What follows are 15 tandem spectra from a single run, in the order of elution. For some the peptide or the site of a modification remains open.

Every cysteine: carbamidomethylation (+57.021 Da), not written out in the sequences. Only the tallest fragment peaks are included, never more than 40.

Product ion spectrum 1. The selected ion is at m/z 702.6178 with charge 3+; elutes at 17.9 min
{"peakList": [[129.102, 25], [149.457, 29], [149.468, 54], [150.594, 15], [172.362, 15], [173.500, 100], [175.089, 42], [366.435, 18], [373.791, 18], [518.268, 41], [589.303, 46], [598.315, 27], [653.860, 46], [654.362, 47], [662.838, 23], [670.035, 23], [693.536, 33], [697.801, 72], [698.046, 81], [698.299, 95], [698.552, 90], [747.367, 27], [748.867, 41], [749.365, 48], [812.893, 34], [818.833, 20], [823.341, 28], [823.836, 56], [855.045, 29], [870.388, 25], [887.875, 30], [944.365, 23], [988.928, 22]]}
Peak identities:
y(5) 518.268
y(6) 589.303
y(8) 747.367
y(19)^2+ 823.341
y(20)^2+ 887.875
a(2) 175.089
Likeliest peptide: MAEEGGGGHGDGGSCSAAGSAQR [0.60]

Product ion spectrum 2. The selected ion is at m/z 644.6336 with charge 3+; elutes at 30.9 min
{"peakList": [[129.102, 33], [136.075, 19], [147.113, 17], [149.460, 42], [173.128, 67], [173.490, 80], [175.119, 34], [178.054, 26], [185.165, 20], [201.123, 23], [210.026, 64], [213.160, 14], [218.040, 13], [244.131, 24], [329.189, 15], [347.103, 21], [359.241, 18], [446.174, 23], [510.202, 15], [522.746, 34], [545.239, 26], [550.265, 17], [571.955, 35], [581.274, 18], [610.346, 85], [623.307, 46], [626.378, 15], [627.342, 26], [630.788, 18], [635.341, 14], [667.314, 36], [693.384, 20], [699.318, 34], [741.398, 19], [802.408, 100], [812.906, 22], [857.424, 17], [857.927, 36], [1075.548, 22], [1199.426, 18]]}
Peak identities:
y(1) 175.119
y(3) 359.241
y(6) 610.346
y(7) 741.398
y(12)^2+ 630.788
y(13)^2+ 699.318
b(3) 244.131
b(10)^2+ 522.746
y(13)-CH4SO^2+ 667.314
precursor-CH4SO^3+ 623.307
Y immonium 136.075
Likeliest peptide: SGVYKHEAGDM[Oxidation]MGGHAIR [0.80] / SGVYKHEAGDMM[Oxidation]GGHAIR [0.10]
Positional isomers that this scan does not fully resolve.

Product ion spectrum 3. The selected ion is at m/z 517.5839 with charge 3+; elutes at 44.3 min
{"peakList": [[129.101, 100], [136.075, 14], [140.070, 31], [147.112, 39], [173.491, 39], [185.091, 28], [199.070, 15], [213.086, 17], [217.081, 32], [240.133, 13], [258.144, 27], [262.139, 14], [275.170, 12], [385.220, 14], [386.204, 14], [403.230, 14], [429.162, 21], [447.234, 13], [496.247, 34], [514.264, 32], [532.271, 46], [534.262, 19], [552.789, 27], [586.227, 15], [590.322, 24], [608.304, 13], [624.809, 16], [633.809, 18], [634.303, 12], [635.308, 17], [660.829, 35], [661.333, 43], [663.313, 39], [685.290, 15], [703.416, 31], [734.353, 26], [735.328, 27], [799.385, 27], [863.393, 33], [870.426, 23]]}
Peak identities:
y(1) 147.112
y(2) 275.170
y(3) 403.230
y(4) 532.271
y(5) 663.313
y(6) 734.353
y(7) 863.393
y(8)^2+ 496.247
y(9)^2+ 552.789
y(11)^2+ 660.829
y(1)-H2O 129.101
y(2)-NH3 258.144
y(3)-H2O 385.220
y(3)-NH3 386.204
y(4)-H2O 514.264
y(10)-H2O^2+ 608.304
b(2)-H2O 213.086
b(4)-H2O 429.162
b(7)-H2O 799.385
b(8)-H2O 870.426
SE-H2O internal 199.070
SE internal 217.081
y(11)^2+ 13C 661.333
Likeliest peptide: ETSELKEAMEQQK [0.99]

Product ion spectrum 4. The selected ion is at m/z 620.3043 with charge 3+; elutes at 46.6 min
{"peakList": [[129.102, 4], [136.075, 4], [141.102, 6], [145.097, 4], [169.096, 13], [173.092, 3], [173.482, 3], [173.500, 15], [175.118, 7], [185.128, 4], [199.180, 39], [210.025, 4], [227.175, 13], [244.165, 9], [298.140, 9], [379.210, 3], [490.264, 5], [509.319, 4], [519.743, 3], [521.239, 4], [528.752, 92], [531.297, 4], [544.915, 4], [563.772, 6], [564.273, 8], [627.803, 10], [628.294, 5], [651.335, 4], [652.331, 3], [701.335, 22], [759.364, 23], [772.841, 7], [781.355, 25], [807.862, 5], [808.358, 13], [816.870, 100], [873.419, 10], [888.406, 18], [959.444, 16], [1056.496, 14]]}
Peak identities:
y(1) 175.118
y(4) 531.297
y(10)^2+ 563.772
y(11)^2+ 627.803
y(12)^2+ 701.335
y(13)^2+ 781.355
y(13)^3+ 521.239
y(14)^2+ 816.870
y(14)^3+ 544.915
y(15)^2+ 873.419
b(2) 227.175
y(13)-NH3^2+ 772.841
y(14)-H2O^2+ 807.862
y(14)-NH3^2+ 808.358
b(9)-NH3^2+ 519.743
a(2) 199.180
IA internal 185.128
y(10)^2+ 13C 564.273
Likeliest peptide: LIACFQGQHGTDAERR [0.99]

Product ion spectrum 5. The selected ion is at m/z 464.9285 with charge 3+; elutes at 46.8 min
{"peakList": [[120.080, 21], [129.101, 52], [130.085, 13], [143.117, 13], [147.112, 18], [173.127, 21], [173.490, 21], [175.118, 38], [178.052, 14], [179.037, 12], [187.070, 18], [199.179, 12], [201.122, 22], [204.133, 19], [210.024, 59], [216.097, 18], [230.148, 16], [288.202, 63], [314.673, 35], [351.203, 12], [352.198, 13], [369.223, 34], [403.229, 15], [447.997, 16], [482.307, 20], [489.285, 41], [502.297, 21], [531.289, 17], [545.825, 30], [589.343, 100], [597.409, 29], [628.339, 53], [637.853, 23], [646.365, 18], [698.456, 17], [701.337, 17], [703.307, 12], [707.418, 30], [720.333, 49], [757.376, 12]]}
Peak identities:
y(1) 175.118
y(3) 369.223
y(4) 482.307
y(7) 707.418
y(9)^2+ 489.285
y(10)^2+ 545.825
y(11)^2+ 589.343
y(12)^2+ 646.365
b(2) 216.097
y(3)-NH3 352.198
y(12)-NH3^2+ 637.853
Likeliest peptide: TNSLNRPGALPPR [0.99]

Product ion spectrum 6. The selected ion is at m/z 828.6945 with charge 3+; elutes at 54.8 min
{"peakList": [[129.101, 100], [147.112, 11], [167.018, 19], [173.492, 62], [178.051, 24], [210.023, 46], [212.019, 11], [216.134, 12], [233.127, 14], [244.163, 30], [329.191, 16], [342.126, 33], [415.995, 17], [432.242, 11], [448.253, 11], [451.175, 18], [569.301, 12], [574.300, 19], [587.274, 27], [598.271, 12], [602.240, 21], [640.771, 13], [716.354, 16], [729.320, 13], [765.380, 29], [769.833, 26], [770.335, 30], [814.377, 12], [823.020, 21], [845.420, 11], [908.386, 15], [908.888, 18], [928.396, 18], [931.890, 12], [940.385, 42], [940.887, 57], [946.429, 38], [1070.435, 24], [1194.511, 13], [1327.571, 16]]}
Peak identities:
y(1) 147.112
y(2) 244.163
y(4) 432.242
y(5) 569.301
y(7) 845.420
y(13)^2+ 769.833
y(16)^2+ 940.385
b(8) 946.429
b(18)^2+ 1070.435
y(1)-H2O 129.101
y(16)-CH4SO^2+ 908.386
y(16)-NH3^2+ 931.890
b(5)-H2O 587.274
b(7)-NH3 814.377
b(8)-H2O 928.396
precursor-NH3^3+ 823.020
PED internal 342.126
PYPED internal 602.240
y(13)^2+ 13C 770.335
y(16)-CH4SO^2+ 13C 908.888
y(16)^2+ 13C 940.887
Likeliest peptide: ESKPYPEDPSCTM[Oxidation]TEFHSTPK [0.90]

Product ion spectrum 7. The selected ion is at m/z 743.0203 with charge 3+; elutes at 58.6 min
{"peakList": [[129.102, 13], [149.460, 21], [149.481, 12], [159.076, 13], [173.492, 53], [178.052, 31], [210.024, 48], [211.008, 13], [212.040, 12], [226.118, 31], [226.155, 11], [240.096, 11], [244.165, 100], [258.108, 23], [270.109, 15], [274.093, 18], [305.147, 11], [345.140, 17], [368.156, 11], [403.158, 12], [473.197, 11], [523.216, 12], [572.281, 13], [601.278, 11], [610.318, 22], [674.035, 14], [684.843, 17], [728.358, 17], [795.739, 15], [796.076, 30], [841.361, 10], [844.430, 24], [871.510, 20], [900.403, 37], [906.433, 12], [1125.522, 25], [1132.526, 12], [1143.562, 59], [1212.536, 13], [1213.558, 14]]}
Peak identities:
y(2) 244.165
y(6) 610.318
y(8) 844.430
y(11) 1143.562
y(11)^2+ 572.281
y(13)^2+ 684.843
y(14)^2+ 728.358
y(18)^2+ 906.433
b(2) 159.076
b(5) 473.197
y(1)-H2O 129.102
y(2)-H2O 226.155
b(3)-H2O 270.109
b(9)-H2O 841.361
GAE-H2O internal 240.096
GAE internal 258.108
SEQ internal 345.140
Likeliest peptide: ASEQGAEVSPQPMAPHPGPDPK [0.90]

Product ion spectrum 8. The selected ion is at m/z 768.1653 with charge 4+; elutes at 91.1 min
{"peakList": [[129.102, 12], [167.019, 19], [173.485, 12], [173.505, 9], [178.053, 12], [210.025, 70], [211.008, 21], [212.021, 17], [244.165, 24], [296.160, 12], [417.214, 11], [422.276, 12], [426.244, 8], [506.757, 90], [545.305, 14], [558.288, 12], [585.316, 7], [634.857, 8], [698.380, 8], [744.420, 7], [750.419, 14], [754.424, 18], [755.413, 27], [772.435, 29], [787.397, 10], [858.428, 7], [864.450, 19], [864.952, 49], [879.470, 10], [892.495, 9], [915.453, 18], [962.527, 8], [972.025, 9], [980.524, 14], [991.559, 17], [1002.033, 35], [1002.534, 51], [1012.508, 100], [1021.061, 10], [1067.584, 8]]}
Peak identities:
y(2) 244.165
y(6) 558.288
y(8) 787.397
y(9) 858.428
y(10) 915.453
y(11) 1012.508
y(11)^2+ 506.757
y(22)^2+ 1002.033
b(7) 772.435
b(10) 1067.584
y(1)-H2O 129.102
b(7)-H2O 754.424
b(7)-NH3 755.413
b(8)-H2O^2+ 426.244
b(18)-NH3^2+ 892.495
b(21)-NH3^2+ 1021.061
PPT internal 296.160
PTFA internal 417.214
PPVK internal 422.276
y(22)^2+ 13C 1002.534
Likeliest peptide: QVKPTFAPPTPPVKPGTGGTVPGATQGAGEPK [0.90]

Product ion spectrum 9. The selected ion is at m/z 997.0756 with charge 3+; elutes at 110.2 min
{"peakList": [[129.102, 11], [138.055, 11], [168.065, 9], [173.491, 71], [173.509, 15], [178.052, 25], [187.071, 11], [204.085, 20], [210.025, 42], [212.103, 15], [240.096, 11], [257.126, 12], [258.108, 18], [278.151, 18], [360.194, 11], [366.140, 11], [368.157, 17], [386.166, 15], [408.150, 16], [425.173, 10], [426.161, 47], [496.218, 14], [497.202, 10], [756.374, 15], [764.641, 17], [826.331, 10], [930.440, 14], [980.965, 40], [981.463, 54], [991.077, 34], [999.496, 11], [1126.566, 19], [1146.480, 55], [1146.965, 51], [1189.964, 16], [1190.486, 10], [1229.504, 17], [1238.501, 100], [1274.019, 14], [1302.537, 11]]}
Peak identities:
y(2) 278.151
y(6) 756.374
y(19)^2+ 1146.480
y(20)^2+ 1189.964
y(21)^2+ 1238.501
y(22)^2+ 1274.019
b(3) 257.126
b(4) 386.166
b(13) 1302.537
y(1)-H2O 129.102
y(21)-H2O^2+ 1229.504
b(3)-NH3 240.096
b(4)-H2O 368.157
b(5)-H2O 425.173
b(5)-NH3 426.161
b(6)-H2O 496.218
b(6)-NH3 497.202
precursor-H2O^3+ 991.077
EG internal 187.071
PN internal 212.103
GAE internal 258.108
Likeliest peptide: QGAEGAPSPNYDDDDDERADDSLFMMK [0.90]

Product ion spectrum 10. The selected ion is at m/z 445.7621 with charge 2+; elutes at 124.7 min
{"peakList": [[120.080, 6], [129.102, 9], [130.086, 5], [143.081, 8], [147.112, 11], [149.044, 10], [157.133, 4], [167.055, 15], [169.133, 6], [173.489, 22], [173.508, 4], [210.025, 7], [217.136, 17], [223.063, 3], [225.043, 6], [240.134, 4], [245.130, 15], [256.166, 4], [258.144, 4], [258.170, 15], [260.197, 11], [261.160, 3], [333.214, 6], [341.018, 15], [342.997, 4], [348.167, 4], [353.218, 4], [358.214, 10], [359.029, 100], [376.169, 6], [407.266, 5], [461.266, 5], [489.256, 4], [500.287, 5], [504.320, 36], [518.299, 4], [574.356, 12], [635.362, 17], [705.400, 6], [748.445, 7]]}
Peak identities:
y(1) 147.112
y(2) 260.197
y(3) 407.266
y(4) 504.320
y(5) 635.362
y(6) 748.445
b(2) 143.081
b(3) 256.166
y(1)-H2O 129.102
y(1)-NH3 130.086
PFL internal 358.214
MPF internal 376.169
IMPF internal 489.256
F immonium 120.080
Likeliest peptide: AAIMPFLK [0.99]

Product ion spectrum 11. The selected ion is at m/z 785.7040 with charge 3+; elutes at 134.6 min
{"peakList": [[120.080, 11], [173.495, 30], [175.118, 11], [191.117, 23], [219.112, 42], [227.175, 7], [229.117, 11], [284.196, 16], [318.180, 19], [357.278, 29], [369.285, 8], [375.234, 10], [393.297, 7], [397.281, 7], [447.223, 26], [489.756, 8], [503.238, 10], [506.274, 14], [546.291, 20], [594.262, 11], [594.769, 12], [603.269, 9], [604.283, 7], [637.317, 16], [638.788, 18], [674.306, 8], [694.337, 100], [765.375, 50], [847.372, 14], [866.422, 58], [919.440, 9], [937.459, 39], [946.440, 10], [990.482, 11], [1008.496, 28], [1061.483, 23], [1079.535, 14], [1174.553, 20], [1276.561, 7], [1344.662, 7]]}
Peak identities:
y(1) 175.118
y(3) 375.234
y(4) 506.274
y(5) 637.317
y(6) 694.337
y(7) 765.375
y(8) 866.422
y(9) 937.459
y(10) 1008.496
y(11) 1079.535
b(2) 219.112
b(3) 318.180
b(4) 447.223
b(5) 546.291
b(12) 1276.561
y(9)-H2O 919.440
y(10)-H2O 990.482
y(19)-NH3^2+ 946.440
a(2) 191.117
VE internal 229.117
F immonium 120.080
Likeliest peptide: AFVEVNEEGTEAAAATAGMMTVR [0.99]

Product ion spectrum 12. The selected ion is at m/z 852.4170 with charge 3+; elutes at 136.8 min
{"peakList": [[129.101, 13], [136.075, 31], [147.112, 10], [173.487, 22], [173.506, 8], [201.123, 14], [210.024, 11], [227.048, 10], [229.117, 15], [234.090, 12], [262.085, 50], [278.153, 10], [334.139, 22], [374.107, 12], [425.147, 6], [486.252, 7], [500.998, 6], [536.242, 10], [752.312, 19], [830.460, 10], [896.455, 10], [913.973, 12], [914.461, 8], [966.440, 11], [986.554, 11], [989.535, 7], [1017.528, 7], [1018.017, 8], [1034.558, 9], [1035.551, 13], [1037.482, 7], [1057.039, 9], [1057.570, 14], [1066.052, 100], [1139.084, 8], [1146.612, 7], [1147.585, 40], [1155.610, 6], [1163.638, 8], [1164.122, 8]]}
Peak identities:
y(1) 147.112
y(2) 278.153
y(4) 536.242
y(6) 752.312
y(8) 966.440
y(9) 1037.482
y(16)^2+ 896.455
y(18)^2+ 1017.528
y(19)^2+ 1066.052
y(20)^2+ 1147.585
b(2) 262.085
b(3) 425.147
y(1)-H2O 129.101
y(19)-H2O^2+ 1057.039
y(20)-NH3^2+ 1139.084
a(2) 234.090
LS internal 201.123
Y immonium 136.075
Likeliest peptide: TCYPLESRPTLSLATITDEEMK [0.90]

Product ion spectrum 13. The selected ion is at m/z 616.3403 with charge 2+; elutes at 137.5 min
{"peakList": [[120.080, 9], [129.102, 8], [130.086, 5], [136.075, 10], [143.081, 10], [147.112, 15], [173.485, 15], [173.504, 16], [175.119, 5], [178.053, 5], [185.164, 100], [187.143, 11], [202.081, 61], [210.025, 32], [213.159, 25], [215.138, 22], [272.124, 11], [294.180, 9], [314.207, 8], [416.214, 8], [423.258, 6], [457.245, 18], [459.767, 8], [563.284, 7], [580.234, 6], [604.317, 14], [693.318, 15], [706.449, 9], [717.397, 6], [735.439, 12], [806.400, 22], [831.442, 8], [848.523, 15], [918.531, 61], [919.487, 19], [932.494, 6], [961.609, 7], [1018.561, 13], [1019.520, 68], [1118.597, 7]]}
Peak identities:
y(1) 147.112
y(2) 294.180
y(3) 457.245
y(4) 604.317
y(5) 717.397
y(6) 831.442
y(7) 932.494
y(8) 1019.520
y(9) 1118.597
b(2) 213.159
y(1)-H2O 129.102
y(1)-NH3 130.086
a(2) 185.164
STNL internal 416.214
F immonium 120.080
Y immonium 136.075
Likeliest peptide: LVSTNLFYFK [0.99]
Probably mixed in: AAEILYQLALK (2+), giving b(2) 143.081, b(3) 272.124, y(6) 735.439, y(7) 848.523, y(8) 961.609

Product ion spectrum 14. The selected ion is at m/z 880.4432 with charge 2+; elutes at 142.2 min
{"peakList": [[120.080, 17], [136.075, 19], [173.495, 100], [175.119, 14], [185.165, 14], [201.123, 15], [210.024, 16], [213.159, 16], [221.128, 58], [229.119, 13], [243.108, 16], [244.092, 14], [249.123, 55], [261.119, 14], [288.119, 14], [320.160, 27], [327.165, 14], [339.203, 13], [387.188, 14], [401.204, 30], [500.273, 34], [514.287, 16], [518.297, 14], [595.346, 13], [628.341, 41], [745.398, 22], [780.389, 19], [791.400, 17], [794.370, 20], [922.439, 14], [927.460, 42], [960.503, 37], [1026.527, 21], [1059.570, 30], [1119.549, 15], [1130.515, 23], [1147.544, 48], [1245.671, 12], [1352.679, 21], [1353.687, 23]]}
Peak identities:
y(2) 261.119
y(9) 922.439
y(12) 1147.544
b(2) 213.159
b(5) 500.273
b(15) 1352.679
y(2)-H2O 243.108
y(2)-NH3 244.092
y(12)-NH3 1130.515
b(6)-H2O 595.346
a(2) 185.165
TDA internal 288.119
ALPG internal 339.203
VTDA internal 387.188
TDAL internal 401.204
F immonium 120.080
b(15) 13C 1353.687
Likeliest peptide: IVTDALPGALTGGEGFQN [0.90]

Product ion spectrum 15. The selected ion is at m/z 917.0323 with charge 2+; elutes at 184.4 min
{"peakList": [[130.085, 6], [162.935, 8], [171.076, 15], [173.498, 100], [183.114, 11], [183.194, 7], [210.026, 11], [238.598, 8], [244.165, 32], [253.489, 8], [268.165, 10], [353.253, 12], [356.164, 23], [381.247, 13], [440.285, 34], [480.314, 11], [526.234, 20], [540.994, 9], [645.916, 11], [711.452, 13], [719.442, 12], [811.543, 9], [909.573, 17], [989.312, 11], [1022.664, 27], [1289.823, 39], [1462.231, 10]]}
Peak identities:
y(2) 244.165
y(4) 440.285
y(7) 711.452
y(9) 909.573
y(10) 1022.664
y(13) 1289.823
b(3) 356.164
y(1)-NH3 130.085
b(5)-H2O 526.234
PGI internal 268.165
PGII internal 381.247
Likeliest peptide: [Gln->pyro-Glu]-QMLSTPGIIVVGTIPVPK [0.90]

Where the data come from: organism=Mus musculus. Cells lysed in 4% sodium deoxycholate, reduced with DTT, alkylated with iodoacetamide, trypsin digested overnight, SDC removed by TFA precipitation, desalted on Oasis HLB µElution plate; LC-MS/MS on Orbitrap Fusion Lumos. Peptides were generated by digestion with trypsin. How were the spectra acquired? On Orbitrap Fusion Lumos, using HCD.